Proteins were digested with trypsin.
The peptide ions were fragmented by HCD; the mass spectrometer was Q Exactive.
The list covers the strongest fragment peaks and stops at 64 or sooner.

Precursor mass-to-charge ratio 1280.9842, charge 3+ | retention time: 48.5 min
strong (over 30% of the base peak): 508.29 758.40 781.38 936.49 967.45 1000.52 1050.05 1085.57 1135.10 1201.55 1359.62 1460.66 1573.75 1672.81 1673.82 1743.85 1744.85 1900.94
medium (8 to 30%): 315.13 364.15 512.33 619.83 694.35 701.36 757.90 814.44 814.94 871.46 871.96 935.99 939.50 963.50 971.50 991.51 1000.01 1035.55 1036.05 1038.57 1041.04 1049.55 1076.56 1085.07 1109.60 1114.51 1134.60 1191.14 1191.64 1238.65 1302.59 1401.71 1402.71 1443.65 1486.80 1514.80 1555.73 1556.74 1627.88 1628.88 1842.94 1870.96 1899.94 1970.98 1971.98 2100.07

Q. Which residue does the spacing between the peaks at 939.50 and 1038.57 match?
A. The distance between the peaks is 99.07, which fits the residue mass of valine (V), 99.07.

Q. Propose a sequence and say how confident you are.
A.
* KLNRPSNEVAEYLLNEAGVAVLTGTSFGESGEGYLR [0.99]

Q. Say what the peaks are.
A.
* 1460.66 = y14
* 1573.75 = y15
* 1359.62 = y13
* 1744.85 = y17+i
* 1743.85 = y17
* 1673.82 = y16+i
* 1085.57 = b20^2+i
* 1672.81 = y16
* 1050.05 = b19^2+i
* 967.45 = y9
* 1900.94 = y19+i
* 1201.55 = y11
* 1135.10 = b21^2+i
* 936.49 = b16^2+i
* 508.29 = y4
* 1000.52 = b18^2+i
* 758.40 = b13^2+i
* 781.38 = y7
* 1114.51 = y10
* 701.36 = b12^2
* 1085.07 = b20^2
* 757.90 = b13^2
* 1302.59 = y12
* 1238.65 = b11
* 1628.88 = b14+i
* 1899.94 = y19
* 1049.55 = b19^2
* 935.99 = b16^2
* 1971.98 = y20+i
* 619.83 = b11^2
* 871.96 = b15^2+i
* 1000.01 = b18^2
* 1514.80 = b13
* 814.94 = b14^2+i
* 971.50 = b17^2
* 1191.64 = b22^2+i
* 1402.71 = b12+i
* 814.44 = b14^2
* 1134.60 = b21^2
* 1627.88 = b14
* 1038.57 = b9
* 871.46 = b15^2
* 1970.98 = y20
* 1401.71 = b12
* 694.35 = y6
* 1109.60 = b10
* 512.33 = b4
* 1076.56 = b20-NH3^2
* 939.50 = b8
* 991.51 = b18-NH3^2
* 1842.94 = y18
* 315.13 = internal-NEA
* 1870.96 = b16
* 1041.04 = b19-NH3^2
* 364.15 = internal-AEY
* 1191.14 = b22^2
* 1556.74 = y15-H2O+i
* 1486.80 = a13
* 1555.73 = y15-H2O

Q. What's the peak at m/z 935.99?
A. m/z 935.99 is due to b16^2, that is, the first 16 residues (KLNRPSNEVAEYLLNE), charge 2+.

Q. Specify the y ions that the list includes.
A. y4, y6, y7, y9, y10, y11, y12, y13, y14, y15, y16, y17, y18, y19 and y20.

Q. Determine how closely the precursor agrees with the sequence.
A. The theoretical m/z is 1280.9849, which gives an error of -0.6 ppm.

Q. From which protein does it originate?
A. Aminotransferase (COPRO5265_1194, B5Y9Q5, Coprothermobacter proteolyticus), residues 330 to 365.